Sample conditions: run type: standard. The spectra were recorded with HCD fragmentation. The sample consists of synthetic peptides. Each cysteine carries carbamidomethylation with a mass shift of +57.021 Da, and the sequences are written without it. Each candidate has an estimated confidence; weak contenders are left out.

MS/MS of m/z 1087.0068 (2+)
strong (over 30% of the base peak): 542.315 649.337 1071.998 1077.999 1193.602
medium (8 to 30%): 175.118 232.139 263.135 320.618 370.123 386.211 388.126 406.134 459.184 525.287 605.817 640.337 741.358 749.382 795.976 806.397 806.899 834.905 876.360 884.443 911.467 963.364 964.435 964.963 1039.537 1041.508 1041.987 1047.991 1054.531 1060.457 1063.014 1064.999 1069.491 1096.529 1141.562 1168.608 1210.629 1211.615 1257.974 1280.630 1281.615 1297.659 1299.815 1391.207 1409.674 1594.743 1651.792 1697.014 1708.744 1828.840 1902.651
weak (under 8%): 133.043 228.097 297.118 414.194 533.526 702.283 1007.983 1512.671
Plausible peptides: {"GTSCVGGGAESPGGAGLSEGPRGR": "90%"}
Mods: only the fixed ones
Error: +0.6 ppm
Residues whose order the peaks leave open: G1-T2, S3-C4, A9-E10, G13-E19, G20-R22
Fragment matches:
175.118  y1
232.139  y2
542.315  y5
1210.629  y13
605.817  y13^2
1297.659  y14
649.337  y14^2
749.382  y16^2
806.397  y18^2
834.905  y19^2
884.443  y20^2
1007.983  y22^2
406.134  b4
876.360  b10
1060.457  b12
525.287  y5-NH3
741.358  y7-NH3
911.467  y9-NH3
1039.537  y11-NH3
1096.529  y12-NH3
1193.602  y13-NH3
1280.630  y14-NH3
640.337  y14-H2O^2
1409.674  y15-NH3
1594.743  y18-NH3
1651.792  y19-NH3
228.097  b3-H2O
388.126  b4-H2O
1077.999  p-H2O^2
133.043  imm(C(cam))
806.899  y18^2 isotope